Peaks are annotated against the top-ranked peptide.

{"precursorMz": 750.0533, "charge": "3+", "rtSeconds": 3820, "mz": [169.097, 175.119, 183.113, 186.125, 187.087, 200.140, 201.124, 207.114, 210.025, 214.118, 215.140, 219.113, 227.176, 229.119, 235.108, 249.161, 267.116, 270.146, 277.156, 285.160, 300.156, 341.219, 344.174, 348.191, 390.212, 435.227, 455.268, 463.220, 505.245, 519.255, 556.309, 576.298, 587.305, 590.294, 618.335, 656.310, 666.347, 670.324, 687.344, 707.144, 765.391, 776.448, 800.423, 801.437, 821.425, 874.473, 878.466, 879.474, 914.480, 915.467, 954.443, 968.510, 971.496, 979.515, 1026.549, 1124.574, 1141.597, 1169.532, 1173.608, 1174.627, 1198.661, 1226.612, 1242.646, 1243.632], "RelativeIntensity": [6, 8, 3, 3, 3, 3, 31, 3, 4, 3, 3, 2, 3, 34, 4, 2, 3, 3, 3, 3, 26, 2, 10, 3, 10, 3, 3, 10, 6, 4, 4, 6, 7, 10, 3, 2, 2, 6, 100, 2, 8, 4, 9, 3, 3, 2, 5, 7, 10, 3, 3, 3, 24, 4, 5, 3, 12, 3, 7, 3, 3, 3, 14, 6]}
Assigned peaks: y1+ at 175.119, y3+ at 390.212, y4+ at 519.255, y5+ at 590.294, y6+ at 687.344, y6++ at 344.174, y7+ at 800.423, y8+ at 914.480, y9+ at 971.496, y11+ at 1141.597, y12+ at 1242.646, b2+ at 229.119, b3+ at 300.156, b4+ at 463.220, b5+ at 576.298, y6-NH3+ at 670.324, y11-NH3+ at 1124.574, a2+ at 201.124, a4+ at 435.227, int. PA at 169.097, int. AY-CO at 207.114, int. TI at 215.140, int. AY at 235.108, int. YL-CO at 249.161, int. YL at 277.156, int. LAY at 348.191
Ranked matches:
1. DLAYLSETITGLGNLPAESQR | very high
Modifications: none
Calculated mass: 2247.1383 Da
Bonds covered: 14 of 20
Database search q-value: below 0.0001
Organism: Gibberella zeae

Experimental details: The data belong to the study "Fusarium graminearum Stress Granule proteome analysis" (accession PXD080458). organism=Fusarium graminearum. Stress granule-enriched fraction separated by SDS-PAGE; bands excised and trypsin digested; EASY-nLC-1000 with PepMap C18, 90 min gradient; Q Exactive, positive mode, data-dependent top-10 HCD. Digestion was done with trypsin. Which instrument? Q Exactive.